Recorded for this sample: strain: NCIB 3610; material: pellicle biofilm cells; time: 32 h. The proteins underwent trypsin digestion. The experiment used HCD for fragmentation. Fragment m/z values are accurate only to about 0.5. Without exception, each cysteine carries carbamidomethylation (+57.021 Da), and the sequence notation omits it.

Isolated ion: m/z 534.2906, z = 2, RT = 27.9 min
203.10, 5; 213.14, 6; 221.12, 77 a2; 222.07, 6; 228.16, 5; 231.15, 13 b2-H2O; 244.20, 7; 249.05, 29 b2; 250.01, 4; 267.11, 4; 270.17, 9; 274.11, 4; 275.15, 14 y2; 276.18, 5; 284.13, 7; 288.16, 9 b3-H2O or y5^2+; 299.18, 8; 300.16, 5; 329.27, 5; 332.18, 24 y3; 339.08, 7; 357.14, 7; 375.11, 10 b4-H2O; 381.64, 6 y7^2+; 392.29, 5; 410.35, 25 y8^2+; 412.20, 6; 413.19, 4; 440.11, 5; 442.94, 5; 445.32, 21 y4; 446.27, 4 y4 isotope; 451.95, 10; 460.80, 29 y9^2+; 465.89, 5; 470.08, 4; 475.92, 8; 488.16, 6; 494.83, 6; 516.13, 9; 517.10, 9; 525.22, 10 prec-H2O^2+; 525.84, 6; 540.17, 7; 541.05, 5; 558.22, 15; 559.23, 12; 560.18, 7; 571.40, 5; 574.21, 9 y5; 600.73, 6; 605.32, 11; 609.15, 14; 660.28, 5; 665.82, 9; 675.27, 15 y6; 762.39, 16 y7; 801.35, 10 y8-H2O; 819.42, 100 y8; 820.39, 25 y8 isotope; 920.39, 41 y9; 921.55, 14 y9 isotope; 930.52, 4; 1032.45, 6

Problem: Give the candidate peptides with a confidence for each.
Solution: FTGSTEIGKK
Assignment confidence: 99%